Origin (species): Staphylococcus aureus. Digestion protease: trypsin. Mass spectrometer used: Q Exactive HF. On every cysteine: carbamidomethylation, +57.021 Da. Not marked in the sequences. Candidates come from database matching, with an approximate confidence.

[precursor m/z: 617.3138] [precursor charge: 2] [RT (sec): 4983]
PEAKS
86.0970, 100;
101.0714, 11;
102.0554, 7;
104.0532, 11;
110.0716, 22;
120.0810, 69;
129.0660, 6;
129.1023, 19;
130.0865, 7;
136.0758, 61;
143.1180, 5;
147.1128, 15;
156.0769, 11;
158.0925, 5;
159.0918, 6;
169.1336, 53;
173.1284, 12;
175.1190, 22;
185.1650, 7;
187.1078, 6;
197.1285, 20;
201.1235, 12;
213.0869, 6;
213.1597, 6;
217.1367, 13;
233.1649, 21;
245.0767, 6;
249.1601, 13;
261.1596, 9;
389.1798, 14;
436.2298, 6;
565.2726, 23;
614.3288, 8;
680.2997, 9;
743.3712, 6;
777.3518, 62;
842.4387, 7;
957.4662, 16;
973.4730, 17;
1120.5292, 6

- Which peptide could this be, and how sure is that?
  LFPVPDEFNR, 90%

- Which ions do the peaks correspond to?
  86.0970 (imm L/I); 102.0554 (imm E); 120.0810 (imm F); 158.0925 (y1-NH3); 169.1336 (internal PV-CO); 175.1190 (y1); 197.1285 (internal PV); 213.0869 (internal PD); 233.1649 (a2); 245.0767 (internal DE); 261.1596 (b2); 389.1798 (y6++); 436.2298 (y3); 565.2726 (y4); 680.2997 (y5); 777.3518 (y6); 973.4730 (y8)

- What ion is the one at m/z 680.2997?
  The annotation at m/z 680.2997 is y5, which stands for the last 5 residues (DEFNR), charge 1+.

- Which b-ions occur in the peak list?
  b2.

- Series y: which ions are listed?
  y1, y3, y4, y5, y6 and y8.